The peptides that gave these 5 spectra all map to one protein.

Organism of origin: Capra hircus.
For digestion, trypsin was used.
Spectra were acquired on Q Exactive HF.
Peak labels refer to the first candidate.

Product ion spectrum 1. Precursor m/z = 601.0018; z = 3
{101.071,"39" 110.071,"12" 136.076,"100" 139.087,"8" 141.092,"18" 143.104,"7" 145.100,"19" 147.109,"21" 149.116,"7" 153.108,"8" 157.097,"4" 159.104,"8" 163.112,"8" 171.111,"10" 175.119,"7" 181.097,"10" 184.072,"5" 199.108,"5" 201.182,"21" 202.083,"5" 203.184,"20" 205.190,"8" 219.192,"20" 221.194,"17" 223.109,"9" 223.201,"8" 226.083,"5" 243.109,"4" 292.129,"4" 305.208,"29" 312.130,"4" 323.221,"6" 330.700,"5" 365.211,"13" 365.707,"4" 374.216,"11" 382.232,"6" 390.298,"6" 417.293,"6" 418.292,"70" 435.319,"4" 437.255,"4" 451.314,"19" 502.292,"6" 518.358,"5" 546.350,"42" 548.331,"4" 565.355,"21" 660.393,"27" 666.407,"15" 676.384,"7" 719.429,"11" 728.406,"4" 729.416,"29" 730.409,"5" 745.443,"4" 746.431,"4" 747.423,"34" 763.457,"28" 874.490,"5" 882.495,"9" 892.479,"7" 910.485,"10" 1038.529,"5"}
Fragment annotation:
136.076	immonium Y
418.292	b1+
546.350	b2+
101.071	immonium Q
747.423	b4+
305.208	intact tag
729.416	b4-H2O+
763.457	y4+
660.393	b3+
565.355	y2+
451.314	y1+
666.407	y3+
719.429	a4+
910.485	b5+
171.111	PT-CO internal
181.097	PT-H2O internal
882.495	a5+
892.479	b5-H2O+
390.298	a1+
382.232	y4++
184.072	NS-H2O internal
874.490	y5-NH3+
202.083	NS internal
199.108	PT internal
518.358	a2+
437.255	y5-H2O++
548.331	y2-NH3+
746.431	y4-NH3+
745.443	y4-H2O+
292.129	YQ internal
Rank 1: [iTRAQ8plex]-LQNSYQPTNK[iTRAQ8plex]
Confidence: 99%

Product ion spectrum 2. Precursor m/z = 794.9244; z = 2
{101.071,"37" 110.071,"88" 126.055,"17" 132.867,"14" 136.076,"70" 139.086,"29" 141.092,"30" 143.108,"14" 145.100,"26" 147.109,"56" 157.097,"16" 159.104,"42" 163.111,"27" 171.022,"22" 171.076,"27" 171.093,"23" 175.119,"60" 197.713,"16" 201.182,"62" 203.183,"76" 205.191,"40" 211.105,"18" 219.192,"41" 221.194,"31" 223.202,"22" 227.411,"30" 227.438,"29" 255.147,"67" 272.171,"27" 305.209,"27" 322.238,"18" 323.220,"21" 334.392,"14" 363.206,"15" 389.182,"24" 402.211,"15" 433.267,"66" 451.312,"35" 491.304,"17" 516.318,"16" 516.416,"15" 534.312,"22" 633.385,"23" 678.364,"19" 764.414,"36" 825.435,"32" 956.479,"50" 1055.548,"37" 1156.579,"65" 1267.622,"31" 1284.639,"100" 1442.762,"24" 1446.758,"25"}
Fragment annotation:
255.147	y2-NH3+
433.267	b1+
1156.579	y10+
175.119	y1+
956.479	y8+
1055.548	y9+
101.071	immonium Q
764.414	b4+
825.435	y7+
272.171	y2+
633.385	b3+
534.312	b2+
678.364	y6+
516.318	b2-H2O+
402.211	y3-NH3+
Rank 1: [iTRAQ8plex]-QTVMFSATFPR
Confidence: 99%

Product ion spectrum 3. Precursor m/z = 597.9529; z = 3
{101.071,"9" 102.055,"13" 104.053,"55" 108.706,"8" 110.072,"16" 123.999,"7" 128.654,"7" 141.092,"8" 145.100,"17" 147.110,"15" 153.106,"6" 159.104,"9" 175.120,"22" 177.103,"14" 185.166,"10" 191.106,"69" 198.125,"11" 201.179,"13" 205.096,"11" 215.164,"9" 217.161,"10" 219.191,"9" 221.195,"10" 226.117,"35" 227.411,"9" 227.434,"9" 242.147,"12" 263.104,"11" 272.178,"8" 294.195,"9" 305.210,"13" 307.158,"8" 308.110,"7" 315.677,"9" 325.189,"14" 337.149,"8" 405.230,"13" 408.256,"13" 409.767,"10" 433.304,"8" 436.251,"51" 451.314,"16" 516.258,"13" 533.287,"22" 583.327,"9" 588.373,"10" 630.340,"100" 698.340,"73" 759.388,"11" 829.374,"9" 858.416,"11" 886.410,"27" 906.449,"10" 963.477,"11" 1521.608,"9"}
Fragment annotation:
630.340	y5+
698.340	b3+
104.053	immonium M
436.251	b1+
226.117	PQ internal
886.410	b5+
533.287	y4+
175.120	y1+
325.189	PQV internal
177.103	GF-CO internal
405.230	y3+
516.258	y4-NH3+
408.256	a1+
102.055	immonium E
205.096	GF internal
263.104	FD internal
759.388	y6+
198.125	PQ-CO internal
858.416	a5+
963.477	y8+
906.449	y7+
315.677	y5++
583.327	b2+
829.374	b4+
101.071	immonium Q
307.158	y5-NH3++
Rank 1: [iTRAQ8plex]-MFDMGFEPQVMR
Confidence: 99%

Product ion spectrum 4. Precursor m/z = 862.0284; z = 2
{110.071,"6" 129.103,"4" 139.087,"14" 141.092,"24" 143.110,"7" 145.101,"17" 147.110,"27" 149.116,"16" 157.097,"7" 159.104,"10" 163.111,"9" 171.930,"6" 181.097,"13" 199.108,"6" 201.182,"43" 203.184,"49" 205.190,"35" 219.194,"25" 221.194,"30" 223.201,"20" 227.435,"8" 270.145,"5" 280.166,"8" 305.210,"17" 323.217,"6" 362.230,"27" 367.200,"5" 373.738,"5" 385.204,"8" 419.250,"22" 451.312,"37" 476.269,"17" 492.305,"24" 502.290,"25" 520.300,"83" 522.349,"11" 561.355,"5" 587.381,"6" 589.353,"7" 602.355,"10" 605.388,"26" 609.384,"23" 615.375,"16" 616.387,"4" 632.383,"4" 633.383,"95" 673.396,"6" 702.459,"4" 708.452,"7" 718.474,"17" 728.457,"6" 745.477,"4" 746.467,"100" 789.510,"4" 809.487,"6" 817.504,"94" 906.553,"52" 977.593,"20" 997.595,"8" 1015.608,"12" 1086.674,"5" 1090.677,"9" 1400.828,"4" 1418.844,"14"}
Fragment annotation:
746.467	b5+
633.383	b4+
817.504	b6+
520.300	b3+
906.553	y6+
451.312	y1+
362.230	b1+
605.388	a4+
502.290	b3-H2O+
492.305	a3+
609.384	y3+
419.250	b2+
977.593	y7+
718.474	a5+
305.210	intact tag
615.375	b4-H2O+
181.097	PT-H2O internal
1015.608	b8+
522.349	y2+
1090.677	y8+
997.595	b8-H2O+
385.204	PTVS internal
708.452	y4+
809.487	y5+
199.108	PT internal
728.457	b5-H2O+
270.145	APT internal
789.510	a6+
Rank 1: [iTRAQ8plex]-GGTILAPTVSAK[iTRAQ8plex]
Confidence: 99%

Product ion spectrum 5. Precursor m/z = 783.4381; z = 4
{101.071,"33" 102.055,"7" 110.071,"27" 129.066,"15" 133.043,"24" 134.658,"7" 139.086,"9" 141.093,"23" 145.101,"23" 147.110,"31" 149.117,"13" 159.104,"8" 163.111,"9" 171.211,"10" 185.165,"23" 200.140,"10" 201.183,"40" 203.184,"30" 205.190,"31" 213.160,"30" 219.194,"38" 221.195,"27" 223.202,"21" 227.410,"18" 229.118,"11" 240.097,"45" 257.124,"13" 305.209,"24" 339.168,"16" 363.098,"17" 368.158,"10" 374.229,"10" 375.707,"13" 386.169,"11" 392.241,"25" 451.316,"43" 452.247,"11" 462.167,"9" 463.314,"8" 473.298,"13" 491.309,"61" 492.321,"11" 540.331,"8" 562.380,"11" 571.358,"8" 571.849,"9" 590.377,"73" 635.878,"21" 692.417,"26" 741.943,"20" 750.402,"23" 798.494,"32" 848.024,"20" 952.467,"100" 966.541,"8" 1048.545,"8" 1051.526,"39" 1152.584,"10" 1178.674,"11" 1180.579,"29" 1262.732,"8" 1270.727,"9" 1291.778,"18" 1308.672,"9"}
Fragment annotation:
952.467	b6+
590.377	b3+
491.309	b2+
451.316	y1+
1051.526	b7+
101.071	immonium Q
798.494	y8++
213.160	VI internal
1180.579	b8+
692.417	y6++
392.241	b1+
305.209	intact tag
133.043	immonium C(cam)
750.402	b4+
185.165	VI-CO internal
635.878	y5++
741.943	y7++
848.024	y9++
363.098	C[Carbamidomethyl]SD internal
257.124	QQ internal
473.298	b2-H2O+
562.380	a3+
229.118	VE internal
1152.584	a8+
1270.727	y5+
463.314	a2+
571.358	y4++
102.055	immonium E
Rank 1: [iTRAQ8plex]-SVVC[Carbamidomethyl]SDVEQQVIVIEEEK[iTRAQ8plex]K[iTRAQ8plex]
Confidence: 99%

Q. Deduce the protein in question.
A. Probable ATP-dependent RNA helicase DDX46 (DDX46, A0A452G5M9).

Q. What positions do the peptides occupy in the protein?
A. MFDMGFEPQVMR (534-545), QTVMFSATFPR (555-565), SVVCSDVEQQVIVIEEEKK (587-605), GGTILAPTVSAK (884-895), LQNSYQPTNK (1017-1026).

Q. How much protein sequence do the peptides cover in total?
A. 64 of the 1032 residues, or 6%.